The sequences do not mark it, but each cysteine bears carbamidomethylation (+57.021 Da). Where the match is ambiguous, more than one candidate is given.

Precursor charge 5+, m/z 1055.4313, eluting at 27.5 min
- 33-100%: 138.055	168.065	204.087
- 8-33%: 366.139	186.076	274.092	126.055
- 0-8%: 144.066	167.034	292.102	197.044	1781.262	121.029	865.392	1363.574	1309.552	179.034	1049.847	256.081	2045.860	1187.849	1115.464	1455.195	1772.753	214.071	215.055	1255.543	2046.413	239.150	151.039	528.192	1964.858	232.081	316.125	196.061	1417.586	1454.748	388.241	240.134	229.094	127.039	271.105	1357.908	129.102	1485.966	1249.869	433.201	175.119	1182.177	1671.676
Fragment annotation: 175.119 is y1 +R; 388.241 is y3 +GR; 865.392 is y7; 433.201 is y7^2+; 229.094 is b3 +GGN; 316.125 is b4 +S; 1115.464 is b11; 138.055 is HexNAc fragment oxonium; 144.066 is HexNAc fragment oxonium; 168.065 is HexNAc-2H2O oxonium; 186.076 is HexNAc-H2O oxonium; 204.087 is HexNAc oxonium; 274.092 is NeuAc-H2O oxonium; 292.102 is NeuAc oxonium; 366.139 is HexHexNAc oxonium; 528.192 is Hex2HexNAc oxonium; 1187.849 is Y1^3+; 1309.552 is Y3^3+; 1363.574 is Y4^3+; 1417.586 is Y5^3+; 1781.262 is Y1^2+
Best candidate: GGNSNGALCHFPFLYNNHN[Glycan:HexNAc4Hex5NeuAc1]YTDCTSEGRR at M+1
How sure: highly likely
Could also be: none
Modified residues: an N-glycan of composition HexNAc4Hex5NeuAc1 on N19
Chemical formula: C214H323N51O100S2
Monoisotopic mass: 5271.1199 Da
Cleavages seen: 6 of 28
Protein's organism: Homo sapiens

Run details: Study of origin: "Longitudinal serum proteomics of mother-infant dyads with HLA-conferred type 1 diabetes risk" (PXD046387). The sample derives from Homo sapiens. Recorded for this sample: material: serum; clinical group: HLA-conferred type 1 diabetes risk; time: time of delivery. Protease used: trypsin. Spectra from Q Exactive HF, fragmentation method HCD.